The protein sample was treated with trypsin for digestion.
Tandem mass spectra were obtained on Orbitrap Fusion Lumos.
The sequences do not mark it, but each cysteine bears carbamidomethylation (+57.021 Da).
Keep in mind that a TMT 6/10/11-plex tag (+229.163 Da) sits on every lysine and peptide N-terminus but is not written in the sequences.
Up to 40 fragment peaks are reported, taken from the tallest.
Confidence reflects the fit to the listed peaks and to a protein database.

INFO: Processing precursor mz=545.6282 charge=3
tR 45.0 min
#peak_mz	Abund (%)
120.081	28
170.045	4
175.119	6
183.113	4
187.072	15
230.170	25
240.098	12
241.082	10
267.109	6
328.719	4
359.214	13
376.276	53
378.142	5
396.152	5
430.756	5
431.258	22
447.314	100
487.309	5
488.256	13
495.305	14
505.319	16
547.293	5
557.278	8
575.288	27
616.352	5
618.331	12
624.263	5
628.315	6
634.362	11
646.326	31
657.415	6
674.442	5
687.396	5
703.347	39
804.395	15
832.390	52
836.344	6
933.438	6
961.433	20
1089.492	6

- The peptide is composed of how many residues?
  11 residues long.

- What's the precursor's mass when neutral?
  By the relation M = (m/z − 1.00728) × 3, M is 1633.863 Da.

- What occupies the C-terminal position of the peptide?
  Lysine (K)

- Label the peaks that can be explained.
  376.276 -> y1 | 447.314 -> y2 | 674.442 -> y4 | 359.214 -> b1 | 488.256 -> b2 | 575.288 -> b3 | 646.326 -> b4 | 703.347 -> b5 | 832.390 -> b6 | 961.433 -> b7 | 1089.492 -> b8 | 657.415 -> y4-17 | 557.278 -> b3-18 | 628.315 -> b4-18 | 547.293 -> a3 | 618.331 -> a4 | 804.395 -> a6 | 933.438 -> a7 | 187.072 -> internal GE | 230.170 -> intact tag

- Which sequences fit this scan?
  EESAGEEQVAK (very strong, 99%)

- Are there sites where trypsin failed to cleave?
  None.

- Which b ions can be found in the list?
  b1, b2, b3, b4, b5, b6, b7 and b8.

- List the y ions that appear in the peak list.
  y1, y2 and y4.

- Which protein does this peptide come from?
  Neurofilament light polypeptide (Nefl, P08551), residues 530 to 540.